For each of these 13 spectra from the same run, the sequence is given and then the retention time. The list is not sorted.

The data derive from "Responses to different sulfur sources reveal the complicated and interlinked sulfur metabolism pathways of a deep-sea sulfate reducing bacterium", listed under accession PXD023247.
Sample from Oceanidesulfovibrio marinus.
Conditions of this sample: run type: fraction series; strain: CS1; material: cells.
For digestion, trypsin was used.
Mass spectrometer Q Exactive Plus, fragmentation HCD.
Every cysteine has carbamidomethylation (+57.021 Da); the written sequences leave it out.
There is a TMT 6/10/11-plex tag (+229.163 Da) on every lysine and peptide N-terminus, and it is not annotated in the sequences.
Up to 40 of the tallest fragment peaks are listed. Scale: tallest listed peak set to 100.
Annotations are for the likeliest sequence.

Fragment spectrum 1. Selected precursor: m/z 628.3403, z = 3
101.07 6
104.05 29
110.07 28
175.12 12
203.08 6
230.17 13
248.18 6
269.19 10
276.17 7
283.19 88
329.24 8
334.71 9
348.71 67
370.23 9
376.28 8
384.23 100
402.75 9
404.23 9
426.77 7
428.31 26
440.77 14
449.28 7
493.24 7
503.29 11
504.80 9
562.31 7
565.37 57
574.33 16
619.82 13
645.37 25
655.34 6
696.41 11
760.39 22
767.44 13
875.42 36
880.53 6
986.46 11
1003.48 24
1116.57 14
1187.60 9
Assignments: 175.12 [y1 +R], 276.17 [y2 +T], 404.23 [y3 +Q], 503.29 [y4 +V], 574.33 [y5 +A], 645.37 [y6 +A], 760.39 [y7 +D], 875.42 [y8 +D], 1003.48 [y9 +Q], 1116.57 [y10 +L], 1187.60 [y11 +A], 329.24 [b1 +V], 428.31 [b2 +V], 565.37 [b3 +H], 283.19 [b3++], 696.41 [b4 +M], 348.71 [b4++], 767.44 [b5 +A], 384.23 [b5++], 880.53 [b6 +L], 440.77 [b6++], 504.80 [b7++ +Q], 562.31 [b8++ +D], 619.82 [b9++ +D], 655.34 [b10++ +A], 986.46 [y9-NH3], 493.24 [y9-H2O++], 203.08 [internal-MA], 101.07 [immonium Q], 104.05 [immonium M], 110.07 [immonium H], 230.17 [cleaved tag]
Sequences that fit: {"VVHMALQDDAAVQTR": 0.99}
Recorded at 28.5 min

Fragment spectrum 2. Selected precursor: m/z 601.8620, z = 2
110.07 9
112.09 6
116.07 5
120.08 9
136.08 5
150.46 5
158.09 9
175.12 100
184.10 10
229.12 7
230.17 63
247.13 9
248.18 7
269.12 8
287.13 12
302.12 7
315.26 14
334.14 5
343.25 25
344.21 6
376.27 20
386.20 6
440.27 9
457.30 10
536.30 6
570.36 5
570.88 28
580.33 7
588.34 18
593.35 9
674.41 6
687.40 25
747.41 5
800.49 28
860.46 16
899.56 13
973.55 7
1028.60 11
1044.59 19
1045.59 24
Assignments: 175.12 [y1 +R], 860.46 [y7], 343.25 [b1 +L], 457.30 [b2 +N], 588.34 [b3 +M], 687.40 [b4 +V], 800.49 [b5 +L], 899.56 [b6 +V], 1028.60 [b7 +E], 158.09 [y1-NH3], 287.13 [y2-NH3], 386.20 [y3-NH3], 440.27 [b2-NH3], 315.26 [a1], 593.35 [parent-NH3++], 229.12 [internal-VE], 112.09 [immonium R-NH3], 230.17 [cleaved tag]
Sequences that fit: {"LNMVLVER": 0.99}
Recorded at 41.3 min

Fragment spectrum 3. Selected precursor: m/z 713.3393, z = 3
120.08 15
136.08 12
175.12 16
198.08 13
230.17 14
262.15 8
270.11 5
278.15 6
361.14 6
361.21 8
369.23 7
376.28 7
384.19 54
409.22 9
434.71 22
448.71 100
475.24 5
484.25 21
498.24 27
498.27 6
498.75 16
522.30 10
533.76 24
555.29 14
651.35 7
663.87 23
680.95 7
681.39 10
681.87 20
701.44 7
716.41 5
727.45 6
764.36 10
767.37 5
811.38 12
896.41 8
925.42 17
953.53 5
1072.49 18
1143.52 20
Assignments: 175.12 [y1 +R], 262.15 [y2 +S], 409.22 [y3 +F], 522.30 [y4 +L], 651.35 [y5 +E], 811.38 [y6 +C], 925.42 [y7 +N], 1072.49 [y8 +F], 1143.52 [y9 +A], 361.21 [b1 +M], 555.29 [b3 +HG], 278.15 [b3++], 767.37 [b5 +PD], 384.19 [b5++], 896.41 [b6 +E], 448.71 [b6++], 533.76 [b8++ +VA], 270.11 [internal-GPD], 120.08 [immonium F], 230.17 [cleaved tag]
Sequences that fit: {"MHGPDEVAFNCELFSR": 0.99}
Recorded at 38.9 min

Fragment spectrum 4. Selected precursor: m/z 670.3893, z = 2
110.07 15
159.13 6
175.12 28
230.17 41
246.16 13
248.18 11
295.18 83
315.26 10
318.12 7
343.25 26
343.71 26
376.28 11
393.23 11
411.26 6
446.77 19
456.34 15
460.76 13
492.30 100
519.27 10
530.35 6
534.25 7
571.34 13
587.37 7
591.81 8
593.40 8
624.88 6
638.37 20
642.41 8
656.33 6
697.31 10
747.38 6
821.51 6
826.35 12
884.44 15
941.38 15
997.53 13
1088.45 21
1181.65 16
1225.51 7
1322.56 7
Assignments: 175.12 [y1 +R], 519.27 [y4 +AIC], 747.38 [y6 +VE], 884.44 [y7 +H], 997.53 [y8 +L], 343.25 [b1 +L], 456.34 [b2 +L], 593.40 [b3 +H], 821.51 [b5 +VE], 411.26 [b5++], 446.77 [b6++ +A], 318.12 [y2-NH3], 315.26 [a1], 110.07 [immonium H], 230.17 [cleaved tag]
Sequences that fit: {"LLHVEAICR": 0.99}
Probably co-isolated: YVPPPHFDEYAACGR, charge 3, m/z 669.99; its peaks: 492.30 [b2], 534.25 [y5], 697.31 [y6], 826.35 [y7], 941.38 [y8], 1088.45 [y9], 1225.51 [y10], 1322.56 [y11]
Recorded at 30.5 min

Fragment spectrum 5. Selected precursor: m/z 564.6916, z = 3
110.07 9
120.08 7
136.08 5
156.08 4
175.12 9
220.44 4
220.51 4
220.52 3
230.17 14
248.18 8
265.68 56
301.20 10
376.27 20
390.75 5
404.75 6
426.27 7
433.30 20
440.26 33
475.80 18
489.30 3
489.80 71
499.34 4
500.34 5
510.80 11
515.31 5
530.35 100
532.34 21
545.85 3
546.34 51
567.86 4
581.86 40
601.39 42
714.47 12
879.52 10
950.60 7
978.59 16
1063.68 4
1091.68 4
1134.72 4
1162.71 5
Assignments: 376.27 [y1 +K], 433.30 [y2 +G], 530.35 [y3 +P], 265.68 [y3++], 601.39 [y4 +A], 301.20 [y4++], 714.47 [y5 +I], 515.31 [b2 +RE], 404.75 [b5++ +PPV], 879.52 [b6 +A], 440.26 [b6++], 978.59 [b7 +V], 489.80 [b7++], 1091.68 [b8 +I], 546.34 [b8++], 1162.71 [b9 +A], 581.86 [b9++], 950.60 [a7], 1063.68 [a8], 1134.72 [a9], 230.17 [cleaved tag]
Sequences that fit: {"REPPVAVIAPGK": 0.99}
Recorded at 30.2 min

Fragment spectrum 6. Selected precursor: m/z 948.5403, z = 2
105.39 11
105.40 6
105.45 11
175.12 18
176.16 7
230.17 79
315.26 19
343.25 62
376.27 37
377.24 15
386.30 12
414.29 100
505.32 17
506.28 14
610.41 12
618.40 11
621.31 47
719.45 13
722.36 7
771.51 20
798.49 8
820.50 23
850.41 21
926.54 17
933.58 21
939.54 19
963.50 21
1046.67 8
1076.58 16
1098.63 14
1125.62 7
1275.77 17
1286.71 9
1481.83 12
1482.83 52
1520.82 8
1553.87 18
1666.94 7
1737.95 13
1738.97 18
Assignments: 376.27 [y1 +K], 505.32 [y2 +E], 618.40 [y3 +L], 719.45 [y4 +T], 820.50 [y5 +T], 933.58 [y6 +I], 1046.67 [y7 +I], 1275.77 [y9 +TQ], 377.24 [b1 +F], 506.28 [b2 +E], 621.31 [b3 +D], 722.36 [b4 +T], 850.41 [b5 +Q], 963.50 [b6 +I], 1076.58 [b7 +I], 939.54 [parent-H2O++], 230.17 [cleaved tag]
Sequences that fit: {"FEDTQIITTLEK": 0.99}
Probably co-isolated: LAPVSTPNDAVLLTVR, charge 2, m/z 948.06; its peaks: 175.12 [y1], 414.29 [b2], 610.41 [b4], 771.51 [y7], 798.49 [b6], 1481.83 [y14]
Recorded at 48.5 min

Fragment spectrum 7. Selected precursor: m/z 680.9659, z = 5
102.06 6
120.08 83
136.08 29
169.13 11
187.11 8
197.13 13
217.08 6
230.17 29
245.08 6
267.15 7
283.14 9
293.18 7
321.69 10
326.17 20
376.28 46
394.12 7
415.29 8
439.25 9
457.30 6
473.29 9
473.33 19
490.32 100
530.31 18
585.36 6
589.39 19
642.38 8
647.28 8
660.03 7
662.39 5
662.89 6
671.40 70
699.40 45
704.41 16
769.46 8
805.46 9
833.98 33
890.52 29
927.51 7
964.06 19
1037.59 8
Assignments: 376.28 [y1 +K], 490.32 [y2 +N], 589.39 [y3 +V], 704.41 [y4 +D], 805.46 [y5 +T], 457.30 [b2 +LN], 585.36 [b4 +AG], 642.38 [b5 +G], 699.40 [b6 +G], 927.51 [b8 +LD], 671.40 [b10++ +GK], 769.46 [b12++ +PV], 833.98 [b13++ +E], 890.52 [b14++ +L], 964.06 [b15++ +F], 1037.59 [b16++ +F], 473.29 [y2-NH3], 662.39 [b10-H2O++], 169.13 [internal-PV-CO], 197.13 [internal-PV], 217.08 [internal-TD], 245.08 [internal-DE], 326.17 [internal-PVE], 394.12 [internal-YDD], 415.29 [internal-GK], 439.25 [internal-PVEL], 530.31 [internal-DGK], 102.06 [immonium E], 120.08 [immonium F], 136.08 [immonium Y], 230.17 [cleaved tag], 662.89 [b10-H2O++ M+1]
Sequences that fit: {"LNAGGGLDGKPVELFFYDDETDVNK": 0.99}
Recorded at 53.0 min

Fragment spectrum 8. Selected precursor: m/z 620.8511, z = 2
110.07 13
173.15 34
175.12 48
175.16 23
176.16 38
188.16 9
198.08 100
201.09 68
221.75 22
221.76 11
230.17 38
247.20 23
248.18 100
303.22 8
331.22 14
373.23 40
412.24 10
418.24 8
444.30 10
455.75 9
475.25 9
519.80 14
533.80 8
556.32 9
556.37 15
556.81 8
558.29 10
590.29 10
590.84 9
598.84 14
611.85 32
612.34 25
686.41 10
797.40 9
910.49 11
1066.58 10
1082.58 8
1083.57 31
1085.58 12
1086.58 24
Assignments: 175.12 [y1 +R], 418.24 [y4 +SGV], 797.40 [y7 +NQH], 331.22 [b1 +T], 444.30 [b2 +L], 686.41 [b4 +NQ], 412.24 [b5++ +H], 910.49 [b6 +S], 455.75 [b6++], 1066.58 [b8 +GV], 533.80 [b8++], 475.25 [b7-H2O++], 303.22 [a1], 611.85 [parent-H2O++], 612.34 [parent-NH3++], 110.07 [immonium H], 230.17 [cleaved tag]
Sequences that fit: {"TLNQHSGVR": 0.99}
Recorded at 7.5 min

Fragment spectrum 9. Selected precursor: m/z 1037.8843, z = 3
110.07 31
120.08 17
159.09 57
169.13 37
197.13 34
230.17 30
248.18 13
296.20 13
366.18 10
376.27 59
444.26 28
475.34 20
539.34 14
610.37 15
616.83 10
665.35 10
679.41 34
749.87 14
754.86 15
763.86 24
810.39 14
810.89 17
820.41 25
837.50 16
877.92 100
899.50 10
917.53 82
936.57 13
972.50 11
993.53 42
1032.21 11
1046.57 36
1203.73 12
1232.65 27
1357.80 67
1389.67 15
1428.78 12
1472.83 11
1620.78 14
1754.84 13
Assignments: 376.27 [y1 +K], 539.34 [y2 +Y], 610.37 [y3 +A], 837.50 [y5 +NL], 936.57 [y6 +V], 1203.73 [y9 +PGL], 1357.80 [y11 +PG], 679.41 [y11++], 1472.83 [y12 +D], 444.26 [b2 +VD], 972.50 [b7], 1389.67 [b11], 763.86 [b12++ +H], 820.41 [b13++ +L], 1754.84 [b14 +D], 877.92 [b14++], 754.86 [b12-H2O++], 1032.21 [parent-NH3+++], 366.18 [internal-HLD], 110.07 [immonium H], 159.09 [immonium W], 230.17 [cleaved tag]
Sequences that fit: {"VDGVGWEQGMTHLDPGPGLVNLAYK": 0.99}
Recorded at 52.6 min

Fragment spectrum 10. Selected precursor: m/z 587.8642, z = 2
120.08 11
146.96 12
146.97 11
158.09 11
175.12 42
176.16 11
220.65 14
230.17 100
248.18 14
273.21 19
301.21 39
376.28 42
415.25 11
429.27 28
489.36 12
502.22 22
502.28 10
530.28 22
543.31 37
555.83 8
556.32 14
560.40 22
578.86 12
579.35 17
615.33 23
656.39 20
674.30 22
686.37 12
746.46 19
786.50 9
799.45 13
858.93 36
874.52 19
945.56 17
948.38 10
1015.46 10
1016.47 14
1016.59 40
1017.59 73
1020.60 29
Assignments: 376.28 [y1 +K], 489.36 [y2 +L], 560.40 [y3 +A], 746.46 [y5 +GE], 874.52 [y6 +Q], 301.21 [b1 +A], 429.27 [b2 +Q], 615.33 [b4 +GE], 686.37 [b5 +A], 799.45 [b6 +L], 273.21 [a1], 578.86 [parent-H2O++], 579.35 [parent-NH3++], 230.17 [cleaved tag]
Sequences that fit: {"AQGEALK": 0.99}
Recorded at 17.7 min

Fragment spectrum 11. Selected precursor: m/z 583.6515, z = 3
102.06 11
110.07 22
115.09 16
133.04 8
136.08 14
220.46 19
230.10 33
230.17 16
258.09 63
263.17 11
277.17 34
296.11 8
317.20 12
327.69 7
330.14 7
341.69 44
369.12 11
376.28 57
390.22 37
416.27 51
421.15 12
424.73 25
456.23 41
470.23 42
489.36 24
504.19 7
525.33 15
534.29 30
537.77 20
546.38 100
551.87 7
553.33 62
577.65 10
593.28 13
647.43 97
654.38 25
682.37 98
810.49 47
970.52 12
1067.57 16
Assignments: 376.28 [y1 +K], 489.36 [y2 +L], 546.38 [y3 +G], 647.43 [y4 +T], 810.49 [y5 +Y], 970.52 [y6 +C], 1067.57 [y7 +P], 534.29 [y7++], 317.20 [b1 +S], 416.27 [b2 +V], 553.33 [b3 +H], 277.17 [b3++], 682.37 [b4 +E], 341.69 [b4++], 390.22 [b5++ +P], 470.23 [b6++ +C], 593.28 [b8-H2O++], 525.33 [a3], 654.38 [a4], 577.65 [parent-H2O+++], 230.10 [internal-PC-CO], 258.09 [internal-PC], 421.15 [internal-PCY], 102.06 [immonium E], 110.07 [immonium H], 133.04 [immonium C(cam)], 136.08 [immonium Y], 230.17 [cleaved tag]
Sequences that fit: {"SVHEPCYTGLK": 0.99}
Recorded at 24.1 min

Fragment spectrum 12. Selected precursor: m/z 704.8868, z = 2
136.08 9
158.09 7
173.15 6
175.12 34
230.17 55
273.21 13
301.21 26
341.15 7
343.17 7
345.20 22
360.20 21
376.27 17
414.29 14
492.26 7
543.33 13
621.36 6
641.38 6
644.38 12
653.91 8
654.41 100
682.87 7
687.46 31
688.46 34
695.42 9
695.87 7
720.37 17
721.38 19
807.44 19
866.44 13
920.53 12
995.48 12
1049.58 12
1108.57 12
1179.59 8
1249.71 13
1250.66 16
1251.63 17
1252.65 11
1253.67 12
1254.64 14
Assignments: 175.12 [y1 +R], 360.20 [y3 +NA], 866.44 [y7], 995.48 [y8 +E], 1108.57 [y9 +L], 301.21 [b1 +A], 414.29 [b2 +L], 543.33 [b3 +E], 644.38 [b4 +T], 807.44 [b5 +Y], 920.53 [b6 +L], 1049.58 [b7 +E], 158.09 [y1-NH3], 343.17 [y3-NH3], 273.21 [a1], 695.87 [parent-H2O++], 136.08 [immonium Y], 230.17 [cleaved tag]
Sequences that fit: {"ALETYLENAR": 0.99}
Recorded at 36.1 min

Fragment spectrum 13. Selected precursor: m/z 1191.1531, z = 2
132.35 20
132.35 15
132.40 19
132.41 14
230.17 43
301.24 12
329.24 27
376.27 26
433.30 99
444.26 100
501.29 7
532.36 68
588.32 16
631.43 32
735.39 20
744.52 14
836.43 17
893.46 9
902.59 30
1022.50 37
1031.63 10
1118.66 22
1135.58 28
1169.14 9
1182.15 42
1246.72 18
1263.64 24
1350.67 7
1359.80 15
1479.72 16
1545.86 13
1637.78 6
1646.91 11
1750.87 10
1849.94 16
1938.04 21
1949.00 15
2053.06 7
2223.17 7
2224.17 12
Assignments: 376.27 [y1 +K], 433.30 [y2 +G], 532.36 [y3 +V], 631.43 [y4 +V], 744.52 [y5 +L], 902.59 [y7 +GT], 1031.63 [y8 +E], 1118.66 [y9 +S], 1246.72 [y10 +Q], 1359.80 [y11 +I], 1545.86 [y13 +GE], 1646.91 [y14 +T], 1938.04 [y17 +GSF], 2053.06 [y18 +D], 329.24 [b1 +V], 444.26 [b2 +D], 501.29 [b3 +G], 588.32 [b4 +S], 735.39 [b5 +F], 836.43 [b6 +T], 893.46 [b7 +G], 1022.50 [b8 +E], 1135.58 [b9 +I], 1263.64 [b10 +Q], 1350.67 [b11 +S], 1479.72 [b12 +E], 1637.78 [b14 +GT], 1750.87 [b15 +L], 1849.94 [b16 +V], 1949.00 [b17 +V], 301.24 [a1], 1182.15 [parent-H2O++], 230.17 [cleaved tag]
Sequences that fit: {"VDGSFTGEIQSEGTLVVGK": 0.99}
Recorded at 45.3 min